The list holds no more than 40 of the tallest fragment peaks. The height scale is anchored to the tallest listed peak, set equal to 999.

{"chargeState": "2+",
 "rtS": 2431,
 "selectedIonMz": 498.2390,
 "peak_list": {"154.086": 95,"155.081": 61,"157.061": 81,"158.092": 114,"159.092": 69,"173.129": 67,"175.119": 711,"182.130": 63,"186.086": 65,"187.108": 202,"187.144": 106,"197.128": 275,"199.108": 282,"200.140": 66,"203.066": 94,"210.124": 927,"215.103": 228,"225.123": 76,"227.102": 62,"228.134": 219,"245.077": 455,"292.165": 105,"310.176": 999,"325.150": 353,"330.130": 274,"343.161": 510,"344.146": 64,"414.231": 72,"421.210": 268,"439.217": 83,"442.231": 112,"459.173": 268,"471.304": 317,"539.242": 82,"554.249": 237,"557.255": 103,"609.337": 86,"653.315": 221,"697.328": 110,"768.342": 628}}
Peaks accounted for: y2 +YK at 310.176, y3 +E at 439.217, y4 +D at 554.249, y5 +V at 653.315, y6 +D at 768.342, b2 +[+27.9949]-AK at 228.134, b3 +D at 343.161, b4 +V at 442.231, b5 +D at 557.255, y2-H2O at 292.165, y3-H2O at 421.210, b2-H2O at 210.124, b3-H2O at 325.150, b5-H2O at 539.242, a2 at 200.140, int(DV-CO) at 187.108, int(DV) at 215.103, int(DE) at 245.077, int(DVD) at 330.130, int(VDE) at 344.146, int(DVDE) at 459.173
Proposed peptide: [+27.9949]-AKDVDEYK, strong, 90%
Modifications: formylation on the N-terminus | Theoretical neutral mass: 994.4607 Da | Precursor mass error: +2.7 ppm | Intensity explained: 70% | From protein: PH and SEC7 domain-containing protein 3 (Psd3, Q2PFD7) | Protein positions: 950-957 | Protein's organism: Mus musculus

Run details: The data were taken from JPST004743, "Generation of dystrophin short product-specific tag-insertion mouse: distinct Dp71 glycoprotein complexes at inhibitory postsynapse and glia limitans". Sample: Mus musculus. Protease: trypsin. Note that the data were acquired on Q Exactive with HCD fragmentation.